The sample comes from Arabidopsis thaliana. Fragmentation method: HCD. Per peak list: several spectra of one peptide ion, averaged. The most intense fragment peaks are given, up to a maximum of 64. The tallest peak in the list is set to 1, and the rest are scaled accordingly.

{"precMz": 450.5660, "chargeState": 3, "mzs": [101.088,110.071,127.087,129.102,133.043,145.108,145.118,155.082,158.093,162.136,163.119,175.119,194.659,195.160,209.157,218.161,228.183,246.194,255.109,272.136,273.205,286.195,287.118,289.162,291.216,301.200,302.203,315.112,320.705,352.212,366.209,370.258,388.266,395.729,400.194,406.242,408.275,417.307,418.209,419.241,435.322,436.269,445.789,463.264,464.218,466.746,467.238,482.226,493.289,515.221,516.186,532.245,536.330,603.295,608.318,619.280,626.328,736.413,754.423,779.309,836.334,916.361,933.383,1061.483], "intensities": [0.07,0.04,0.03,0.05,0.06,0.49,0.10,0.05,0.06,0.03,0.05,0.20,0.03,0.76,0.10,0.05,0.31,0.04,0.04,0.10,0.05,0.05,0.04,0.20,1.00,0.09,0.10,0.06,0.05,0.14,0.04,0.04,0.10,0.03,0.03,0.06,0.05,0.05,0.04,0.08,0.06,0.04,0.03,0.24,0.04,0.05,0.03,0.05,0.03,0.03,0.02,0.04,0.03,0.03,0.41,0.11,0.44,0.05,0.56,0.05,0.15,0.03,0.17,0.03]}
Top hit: [iTRAQ4plex]-K[iTRAQ4plex]PGC[Carbamidomethyl]SNENR (almost certain)
Intensity explained: 27%; Cleavages seen: 8 of 8; Organism: Arabidopsis thaliana; Order not fixed by the main ion series: none
Assignments:
tag ion 145.108
y1 175.119
y2 289.162
y8 933.383
y7 836.334
y5 619.280
y2-NH3 272.136
b1++ 209.157
y1-NH3 158.093
immonium C(cam) 133.043
b3++ 286.195
y6 779.309
b1 417.307
b6++ 466.746
y3 418.209
y4 532.245
b4++ 366.209
y8-NH3 916.361
y4-NH3 515.221
y3-H2O 400.194